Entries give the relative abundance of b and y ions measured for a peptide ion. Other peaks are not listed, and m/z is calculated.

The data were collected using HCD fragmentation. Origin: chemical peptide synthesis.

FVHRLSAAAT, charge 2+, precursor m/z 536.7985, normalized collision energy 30
120.066	36	y1
191.103	20	y2
247.144	9	b2
370.714	13	b6++
384.203	8	b3
406.232	39	b7++
413.730	24	y8++
441.751	100	b8++
463.264	11	y9++
477.269	58	b9++
540.304	4	b4
653.388	6	b5
689.394	9	y7
740.420	7	b6
811.457	19	b7
826.453	30	y8
882.494	46	b8
925.521	8	y9
953.532	27	b9

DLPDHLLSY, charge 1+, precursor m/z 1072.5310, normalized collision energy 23
578.257	23	b5
632.340	13	y5
691.341	82	b6
747.367	2	y6
804.425	100	b7
844.420	66	y7
891.457	53	b8
957.504	29	y8

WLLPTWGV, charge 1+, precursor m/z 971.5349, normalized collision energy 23
300.171	7	b2
361.187	6	y3
413.255	4	b3
462.235	1	y4
559.287	100	y5
611.355	7	b5
672.372	21	y6
797.434	19	b6
854.456	30	b7

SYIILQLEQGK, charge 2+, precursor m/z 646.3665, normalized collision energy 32
147.113	3	y1
204.134	12	y2
251.103	100	b2
332.193	22	y3
364.187	63	b3
408.235	2	y7++
461.235	20	y4
477.271	13	b4
574.320	30	y5
702.378	29	y6
718.413	2	b6
815.462	72	y7
928.546	54	y8
1041.630	20	y9

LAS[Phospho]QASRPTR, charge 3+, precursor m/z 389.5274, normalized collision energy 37
175.119	89	y1
185.128	14	b2
187.113	2	y3++
265.164	4	y4++
276.167	7	y2
308.680	12	y5++
344.198	31	y6++
373.219	100	y3
408.228	47	y7++
616.353	4	y5
687.390	5	y6

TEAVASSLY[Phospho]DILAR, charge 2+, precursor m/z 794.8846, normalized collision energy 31
175.119	11	y1
231.098	53	b2
246.156	7	y2
302.135	95	b3
359.240	5	y3
401.203	17	b4
472.240	4	b5
472.324	13	y4
587.351	4	y5
830.381	24	y6
943.465	16	y7
1030.497	50	y8
1117.529	79	y9
1188.566	100	y10
1287.634	13	y11
1358.672	6	y12

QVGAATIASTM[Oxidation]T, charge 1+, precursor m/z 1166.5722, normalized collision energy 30
228.134	56	b2
267.101	96	y2
285.156	24	b3
356.193	68	b4
368.149	68	y3
427.230	88	b5
455.181	60	y4
526.218	60	y5
528.278	100	b6
639.302	56	y6
641.362	84	b7
712.399	76	b8

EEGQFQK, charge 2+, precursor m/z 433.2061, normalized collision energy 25
147.113	50	y1
259.092	12	b2
275.171	26	y2
304.164	8	y5++
422.240	77	y3
444.173	3	b4
550.298	8	y4
607.320	100	y5
736.362	8	y6

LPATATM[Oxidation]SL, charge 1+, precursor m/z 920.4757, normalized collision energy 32
211.144	55	b2
219.134	10	y2
282.181	45	b3
366.169	53	y3
383.229	86	b4
454.266	98	b5
467.217	61	y4
538.254	20	y5
555.314	62	b6
639.302	34	y6
702.349	40	b7
710.339	10	y7
789.381	59	b8
807.392	100	y8

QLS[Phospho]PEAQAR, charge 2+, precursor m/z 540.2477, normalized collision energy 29
175.119	17	y1
242.150	13	b2
246.156	20	y2
336.177	30	y6++
374.215	26	y3
409.148	12	b3
445.252	55	y4
574.294	34	y5
671.347	100	y6
838.345	18	y7

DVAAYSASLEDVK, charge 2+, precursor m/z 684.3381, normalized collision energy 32
147.113	7	y1
215.103	90	b2
246.181	15	y2
286.140	100	b3
357.177	36	b4
361.208	12	y3
490.251	14	y4
506.253	3	y9++
520.240	3	b5
603.335	7	y5
607.272	2	b6
690.367	27	y6
761.404	32	y7
848.436	78	y8
1011.499	73	y9
1082.536	37	y10
1153.573	34	y11

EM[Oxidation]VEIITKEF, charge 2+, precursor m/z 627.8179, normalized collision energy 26
166.086	30	y1
277.085	52	b2
295.129	11	y2
376.154	20	b3
423.224	40	y3
480.757	4	b8++
489.779	5	y8++
505.196	19	b4
524.271	81	y4
545.278	21	b9++
563.297	5	y9++
618.280	23	b5
637.356	100	y5
731.364	11	b6
750.440	53	y6
832.412	6	b7
879.482	47	y7
960.507	5	b8
978.551	43	y8
1089.550	7	b9

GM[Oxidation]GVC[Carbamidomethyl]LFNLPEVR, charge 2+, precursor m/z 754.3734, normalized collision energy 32
175.119	15	y1
205.064	39	b2
262.086	43	b3
274.187	28	y2
361.154	14	b4
403.230	4	y3
500.283	99	y4
521.185	4	b5
574.300	2	y9++
613.367	26	y5
634.269	4	b6
727.410	49	y6
781.337	2	b7
874.478	74	y7
895.380	1	b8
987.562	40	y8
1008.464	2	b9
1147.593	100	y9
1246.661	6	y10
1303.683	25	y11